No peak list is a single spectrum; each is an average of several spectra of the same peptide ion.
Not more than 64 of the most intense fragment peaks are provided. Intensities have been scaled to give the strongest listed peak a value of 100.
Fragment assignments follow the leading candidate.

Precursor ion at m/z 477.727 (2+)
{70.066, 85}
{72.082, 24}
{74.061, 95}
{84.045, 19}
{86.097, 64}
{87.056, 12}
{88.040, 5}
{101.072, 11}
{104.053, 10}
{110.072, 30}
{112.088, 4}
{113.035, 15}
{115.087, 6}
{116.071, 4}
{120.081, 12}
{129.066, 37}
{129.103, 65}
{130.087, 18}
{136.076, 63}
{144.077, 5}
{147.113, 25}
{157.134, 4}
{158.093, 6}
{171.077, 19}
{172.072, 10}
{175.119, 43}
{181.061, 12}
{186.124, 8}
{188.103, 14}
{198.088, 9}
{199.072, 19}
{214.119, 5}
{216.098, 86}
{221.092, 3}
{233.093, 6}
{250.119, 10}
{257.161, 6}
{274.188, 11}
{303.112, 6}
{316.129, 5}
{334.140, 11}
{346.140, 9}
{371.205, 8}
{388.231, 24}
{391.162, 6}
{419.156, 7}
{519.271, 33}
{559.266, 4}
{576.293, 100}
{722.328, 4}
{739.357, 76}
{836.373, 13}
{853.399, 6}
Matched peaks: y1 (175.12), y2 (274.19), y3 (388.23), y4 (519.27), y5 (576.29), y6 (739.36), y7 (853.40), b2 (216.10), y1-NH3 (158.09), y2-NH3 (257.16), y3-NH3 (371.21), y5-NH3 (559.27), y6-NH3 (722.33), y7-NH3 (836.37), b2-H2O (198.09), b2-NH3 (199.07), b4-NH3 (419.16), a1 (74.06), a2 (188.10), internal NV-CO (186.12), internal NV (214.12), internal YG (221.09), internal GMN (303.11), imm V (72.08), imm N (87.06), imm M (104.05), imm R-NH3 (112.09), imm Y (136.08)
Hits:
1. TNYGMNVR [99%]
Formula: C39H63N13O13S
Calculated monoisotopic mass: 953.4389 Da
Matched intensity: 59%
Bonds covered: 7 of 7
Stretches of unproven order: none

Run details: Sampled organism(s): Escherichia coli. Note that fragmentation was by HCD.